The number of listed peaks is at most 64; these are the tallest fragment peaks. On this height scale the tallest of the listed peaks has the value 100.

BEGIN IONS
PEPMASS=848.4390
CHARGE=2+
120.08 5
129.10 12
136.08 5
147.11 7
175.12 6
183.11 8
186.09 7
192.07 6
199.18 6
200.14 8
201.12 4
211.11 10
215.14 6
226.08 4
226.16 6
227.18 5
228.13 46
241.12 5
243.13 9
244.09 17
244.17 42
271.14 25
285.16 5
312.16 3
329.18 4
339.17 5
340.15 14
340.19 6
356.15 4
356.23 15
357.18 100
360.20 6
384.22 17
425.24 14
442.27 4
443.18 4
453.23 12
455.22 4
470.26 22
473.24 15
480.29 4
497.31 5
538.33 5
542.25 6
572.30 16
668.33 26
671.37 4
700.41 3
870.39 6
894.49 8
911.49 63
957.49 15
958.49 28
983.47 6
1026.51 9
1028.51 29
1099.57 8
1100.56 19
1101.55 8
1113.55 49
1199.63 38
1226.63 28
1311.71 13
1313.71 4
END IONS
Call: LNELLSDPE[Methyl]VVNDPK - 0.85 or none of these - 0.15
PTMs: methylation on E9
Theoretical neutral mass: 1694.8727 Da
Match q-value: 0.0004
From protein: Peptide chain release factor 1 (prfA, P45872)
Residues: 15-29
Organism: Bacillus subtilis
Interpreted peaks: b3+ at 357.18, y8+ at 911.49, y10+ at 1113.55, b2+ at 228.13, y2+ at 244.17, y11+ at 1226.63, internal PE[Methyl]VVND at 668.33, b4+ at 470.26, internal NE at 244.09, y5+ at 572.30, y4+ at 473.24, b3-NH3+ at 340.15, y1-H2O+ at 129.10, b4-NH3+ at 453.23, b2-NH3+ at 211.11, internal EL at 243.13, y9+ at 1026.51, a2+ at 200.14, internal LS-H2O at 183.11, y1+ at 147.11, y2-H2O+ at 226.16, internal PE[Methyl]V at 340.19, internal LL-CO at 199.18, internal EL-CO at 215.14, internal PE[Methyl] at 241.12, b3-H2O+ at 339.17, internal LL at 227.18, a4+ at 442.27, internal DPE[Methyl]V at 455.22, a3+ at 329.18, internal DPE[Methyl] at 356.15, internal NE-H2O at 226.08, y6+ at 671.37, internal LS at 201.12, internal SDPE[Methyl] at 443.18

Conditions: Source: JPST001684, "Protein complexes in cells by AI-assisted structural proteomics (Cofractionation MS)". Sample source (organism): Bacillus subtilis subsp. subtilis str. 168. Digestion: trypsin. Instrument: Q Exactive.